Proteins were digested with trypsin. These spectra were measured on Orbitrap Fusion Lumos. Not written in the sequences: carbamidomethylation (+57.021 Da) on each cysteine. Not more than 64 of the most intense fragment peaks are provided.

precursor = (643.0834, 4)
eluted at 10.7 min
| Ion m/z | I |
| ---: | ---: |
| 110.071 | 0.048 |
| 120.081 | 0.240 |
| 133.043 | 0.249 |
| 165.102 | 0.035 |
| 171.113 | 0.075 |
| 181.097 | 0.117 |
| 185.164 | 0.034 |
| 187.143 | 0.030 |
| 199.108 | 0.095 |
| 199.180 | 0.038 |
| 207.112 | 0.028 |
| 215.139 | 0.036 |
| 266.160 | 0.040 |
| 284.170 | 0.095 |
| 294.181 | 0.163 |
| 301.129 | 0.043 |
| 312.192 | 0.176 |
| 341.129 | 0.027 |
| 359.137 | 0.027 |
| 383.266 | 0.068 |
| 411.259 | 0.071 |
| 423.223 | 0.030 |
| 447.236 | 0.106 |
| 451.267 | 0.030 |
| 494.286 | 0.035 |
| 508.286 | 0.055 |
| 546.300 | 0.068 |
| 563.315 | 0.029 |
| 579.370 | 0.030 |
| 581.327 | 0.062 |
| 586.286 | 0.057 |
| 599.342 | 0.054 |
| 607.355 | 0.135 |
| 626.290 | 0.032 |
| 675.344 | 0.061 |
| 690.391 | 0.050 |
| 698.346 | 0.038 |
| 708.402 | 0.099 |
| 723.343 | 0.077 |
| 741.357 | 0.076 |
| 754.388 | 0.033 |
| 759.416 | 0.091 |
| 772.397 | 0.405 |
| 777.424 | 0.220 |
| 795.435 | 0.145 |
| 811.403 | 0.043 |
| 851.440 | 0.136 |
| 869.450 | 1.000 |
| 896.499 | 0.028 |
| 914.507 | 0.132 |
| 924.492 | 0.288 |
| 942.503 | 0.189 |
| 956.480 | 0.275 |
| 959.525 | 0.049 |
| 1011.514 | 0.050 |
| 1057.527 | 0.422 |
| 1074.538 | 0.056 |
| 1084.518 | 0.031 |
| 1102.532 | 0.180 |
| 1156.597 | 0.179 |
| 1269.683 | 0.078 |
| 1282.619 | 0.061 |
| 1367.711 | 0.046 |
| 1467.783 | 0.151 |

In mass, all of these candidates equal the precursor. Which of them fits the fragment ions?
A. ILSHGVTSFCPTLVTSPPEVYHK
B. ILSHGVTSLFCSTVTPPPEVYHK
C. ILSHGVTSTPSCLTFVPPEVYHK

Candidate A: ILSHGVTSFCPTLVTSPPEVYHK.

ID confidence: high, 99%
Assignments: 284.17 -> y2; 447.24 -> y3; 546.30 -> y4; 675.34 -> y5; 772.40 -> y6; 869.45 -> y7; 956.48 -> y8; 1057.53 -> y9; 1156.60 -> y10; 1269.68 -> y11; 1467.78 -> y13; 451.27 -> b4; 508.29 -> b5; 607.36 -> b6; 708.40 -> b7; 795.44 -> b8; 942.50 -> b9; 1102.53 -> b10; 266.16 -> y2-H2O; 754.39 -> y6-H2O; 851.44 -> y7-H2O; 690.39 -> b7-H2O; 777.42 -> b8-H2O; 924.49 -> b9-H2O; 1084.52 -> b10-H2O; 1282.62 -> b12-H2O; 199.18 -> a2; 914.51 -> a9; 1074.54 -> a10; 171.11 -> internal-PT-CO; 181.10 -> internal-PT-H2O; 187.14 -> internal-TL-CO; 199.11 -> internal-PT; 215.14 -> internal-TL; 294.18 -> internal-PTL-H2O; 301.13 -> internal-YH; 312.19 -> internal-PTL; 341.13 -> internal-CPT-H2O; 359.14 -> internal-CPT; 411.26 -> internal-PTLV; 423.22 -> internal-PPEV; 586.29 -> internal-PPEVY; 599.34 -> internal-PTLVTS; 626.29 -> internal-PEVYH; 723.34 -> internal-PPEVYH; 110.07 -> immonium H; 120.08 -> immonium F; 133.04 -> immonium C(cam)